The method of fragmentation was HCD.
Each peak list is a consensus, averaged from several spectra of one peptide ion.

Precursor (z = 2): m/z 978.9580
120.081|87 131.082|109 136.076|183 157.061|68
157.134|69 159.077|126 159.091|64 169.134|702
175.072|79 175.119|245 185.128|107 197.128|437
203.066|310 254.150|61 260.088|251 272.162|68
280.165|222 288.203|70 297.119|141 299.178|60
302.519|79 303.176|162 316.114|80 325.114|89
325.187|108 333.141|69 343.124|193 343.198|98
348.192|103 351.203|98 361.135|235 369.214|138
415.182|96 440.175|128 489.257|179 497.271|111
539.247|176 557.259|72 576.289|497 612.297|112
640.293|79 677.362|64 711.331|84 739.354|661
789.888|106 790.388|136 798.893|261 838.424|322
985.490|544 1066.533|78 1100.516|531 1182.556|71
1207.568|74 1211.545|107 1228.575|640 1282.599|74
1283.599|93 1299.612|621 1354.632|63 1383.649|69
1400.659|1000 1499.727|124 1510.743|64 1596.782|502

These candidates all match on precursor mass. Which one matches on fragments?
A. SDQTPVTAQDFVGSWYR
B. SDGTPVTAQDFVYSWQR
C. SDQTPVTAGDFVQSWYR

Choose B, SDGTPVTAQDFVYSWQR.

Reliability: almost certain
Interpreted peaks: 120.081 -> Imm-F, 131.082 -> int(GT-CO), 136.076 -> Imm-Y, 159.077 -> int(GT), 159.091 -> Imm-W, 169.134 -> int(PV-CO), 175.072 -> a2, 175.119 -> y1, 197.128 -> int(PV), 203.066 -> b2, 254.150 -> int(VTA-H2O), 260.088 -> b3, 272.162 -> int(VTA), 303.176 -> y2, 333.141 -> a4, 343.124 -> b4-H2O, 361.135 -> b4, 369.214 -> int(PVTA), 440.175 -> b5-H2O, 489.257 -> y3, 497.271 -> int(PVTAQ), 539.247 -> b6-H2O, 557.259 -> b6, 576.289 -> y4, 612.297 -> int(PVTAQD), 640.293 -> b7-H2O, 711.331 -> b8-H2O, 739.354 -> y5, 789.888 -> y13-H2O²⁺, 790.388 -> y13-NH3²⁺, 798.893 -> y13²⁺, 838.424 -> y6, 985.490 -> y7, 1100.516 -> y8, 1211.545 -> y9-NH3, 1228.575 -> y9, 1299.612 -> y10, 1400.659 -> y11, 1499.727 -> y12, 1596.782 -> y13